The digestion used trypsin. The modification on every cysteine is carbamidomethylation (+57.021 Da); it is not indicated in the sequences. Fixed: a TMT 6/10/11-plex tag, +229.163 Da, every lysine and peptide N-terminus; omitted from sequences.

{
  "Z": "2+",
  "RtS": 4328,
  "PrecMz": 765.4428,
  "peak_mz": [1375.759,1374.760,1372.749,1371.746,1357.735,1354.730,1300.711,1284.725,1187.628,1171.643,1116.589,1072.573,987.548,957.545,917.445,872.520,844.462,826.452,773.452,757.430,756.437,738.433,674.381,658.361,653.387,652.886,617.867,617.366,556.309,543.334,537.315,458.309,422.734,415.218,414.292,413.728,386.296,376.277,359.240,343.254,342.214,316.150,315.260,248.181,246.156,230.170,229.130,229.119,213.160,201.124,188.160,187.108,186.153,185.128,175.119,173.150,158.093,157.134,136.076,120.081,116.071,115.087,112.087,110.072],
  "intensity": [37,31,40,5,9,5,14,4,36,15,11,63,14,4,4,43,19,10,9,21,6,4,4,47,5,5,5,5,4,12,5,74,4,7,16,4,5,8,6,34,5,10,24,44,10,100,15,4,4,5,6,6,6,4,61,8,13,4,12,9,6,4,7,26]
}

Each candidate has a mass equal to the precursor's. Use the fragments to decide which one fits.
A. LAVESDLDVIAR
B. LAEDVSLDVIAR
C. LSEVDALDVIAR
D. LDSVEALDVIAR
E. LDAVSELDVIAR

The peptide is LAEDVSLDVIAR (B). Looking at matched b and y ions, we get 13 for A, 19 for B, 11 for C, 11 for D and 11 for E.

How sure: very high, 99%
Fragment ions: 230.170 [tag ion], 458.309 [y4], 1072.573 [b8], 175.119 [y1], 658.361 [b4], 872.520 [y8], 1187.628 [y11], 343.254 [b1], 315.260 [a1], 757.430 [b5], 844.462 [b6], 414.292 [b2], 229.130 [y2-NH3], 1171.643 [b9], 987.548 [y9], 158.093 [y1-NH3], 543.334 [b3], 1116.589 [y10], 316.150 [internal SLD], 826.452 [b6-H2O], 246.156 [y2], 773.452 [y7], 112.087 [imm. R-NH3], 415.218 [internal DVSL], 359.240 [y3], 756.437 [prec-H2O 2+], 187.108 [internal VS], 342.214 [y3-NH3], 386.296 [a2], 201.124 [internal SL], 157.134 [internal IA-CO], 556.309 [y5-NH3], 957.545 [b7], 185.128 [internal IA], 1284.725 [b10], 229.119 [internal LD], 213.160 [internal VI]